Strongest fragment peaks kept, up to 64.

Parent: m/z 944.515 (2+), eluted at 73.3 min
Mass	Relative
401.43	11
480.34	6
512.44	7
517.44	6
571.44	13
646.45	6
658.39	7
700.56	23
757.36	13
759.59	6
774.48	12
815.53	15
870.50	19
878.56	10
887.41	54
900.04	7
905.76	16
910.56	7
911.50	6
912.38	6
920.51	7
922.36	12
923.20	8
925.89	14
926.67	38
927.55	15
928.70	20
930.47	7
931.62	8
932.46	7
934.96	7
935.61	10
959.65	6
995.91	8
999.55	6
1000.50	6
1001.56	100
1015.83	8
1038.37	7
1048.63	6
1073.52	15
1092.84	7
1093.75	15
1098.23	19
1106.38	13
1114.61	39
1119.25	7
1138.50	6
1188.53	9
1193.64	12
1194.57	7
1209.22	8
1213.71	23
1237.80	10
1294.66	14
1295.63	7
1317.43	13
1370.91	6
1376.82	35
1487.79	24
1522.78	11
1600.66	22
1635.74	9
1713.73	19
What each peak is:
- y3 +ILR, 401.43
- y5 +GL, 571.44
- y6 +E, 700.56
- y7 +D, 815.53
- y9 +GE, 1001.56
- y10 +L, 1114.61
- y11 +V, 1213.71
- y12 +Y, 1376.82
- b5, 512.44
- b7 +YV, 774.48
- b8 +L, 887.41
- b10 +GE, 1073.52
- b11 +D, 1188.53
- b12 +E, 1317.43
- b14 +GL, 1487.79
- b15 +I, 1600.66
- b16 +L, 1713.73
- b6-NH3, 658.39
- b7-NH3, 757.36
- b8-NH3, 870.50
- b9-H2O, 926.67
- precursor-H2O^2, 935.61
Sequence: GIQNVYVLGEDEGLILR
Match confidence: very strong
Chemical formula: C84H138N22O27; Theoretical neutral mass: 1887.0102 Da; Share of listed intensity explained: 58%; Backbone bonds with an ion: 10 of 16; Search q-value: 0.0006; Observed mass: 1887.015 Da; Stretches of unproven order: G1-V5, G9-E10, G13-L14

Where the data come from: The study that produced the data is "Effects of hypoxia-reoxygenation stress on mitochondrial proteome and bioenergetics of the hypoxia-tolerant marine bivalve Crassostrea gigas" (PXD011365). Organism of origin: Magallana gigas. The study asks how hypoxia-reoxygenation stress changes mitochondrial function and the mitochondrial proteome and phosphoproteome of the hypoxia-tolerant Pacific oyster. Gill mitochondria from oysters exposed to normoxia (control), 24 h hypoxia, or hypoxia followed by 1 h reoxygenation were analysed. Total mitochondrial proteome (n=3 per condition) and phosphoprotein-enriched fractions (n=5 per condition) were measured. The enzyme used for digestion was trypsin. Precursors were fragmented using CID. MS2 resolution: low (0.5 m/z tolerance).